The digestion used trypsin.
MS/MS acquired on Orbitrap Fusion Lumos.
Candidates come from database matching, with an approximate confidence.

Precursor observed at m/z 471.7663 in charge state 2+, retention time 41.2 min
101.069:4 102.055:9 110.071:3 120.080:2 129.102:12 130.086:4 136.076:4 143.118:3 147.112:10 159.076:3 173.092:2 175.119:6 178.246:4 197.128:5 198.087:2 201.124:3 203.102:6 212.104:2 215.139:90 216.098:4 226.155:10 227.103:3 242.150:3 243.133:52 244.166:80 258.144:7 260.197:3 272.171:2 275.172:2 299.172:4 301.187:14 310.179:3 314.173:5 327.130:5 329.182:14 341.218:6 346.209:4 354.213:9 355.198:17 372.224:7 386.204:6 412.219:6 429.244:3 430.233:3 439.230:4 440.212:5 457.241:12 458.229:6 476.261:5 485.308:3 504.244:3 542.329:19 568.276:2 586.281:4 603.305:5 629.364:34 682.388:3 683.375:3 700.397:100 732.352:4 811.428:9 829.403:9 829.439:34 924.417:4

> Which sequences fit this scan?
LEASGLQPK
Estimated probability: 99%
Next best: nothing close

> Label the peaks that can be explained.
102.055: imm(E), 129.102: y1-H2O, 130.086: y1-NH3, 147.112: y1, 159.076: int(AS), 198.087: int(ASG-H2O), 215.139: a2, 216.098: int(ASG), 226.155: y2-H2O, 242.150: int(LQ), 243.133: b2, 244.166: y2, 258.144: int(SGL), 299.172: int(GLQ), 314.173: b3, 329.182: int(ASGL), 354.213: y3-H2O, 355.198: y3-NH3, 372.224: y3, 386.204: int(SGLQ), 430.233: a5, 440.212: b5-H2O, 458.229: b5, 485.308: y4, 542.329: y5, 629.364: y6, 682.388: y7-H2O, 683.375: y7-NH3, 700.397: y7, 811.428: y8-H2O, 829.439: y8

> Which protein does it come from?
Enkurin domain-containing protein (g.18040, A0A1B6EWQ4, Cuerna arida), residues 143 to 151 (not unique: other genes encoding it, 1).

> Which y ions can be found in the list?
y1, y2, y3, y4, y5, y6, y7 and y8.

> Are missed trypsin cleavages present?
No site was missed.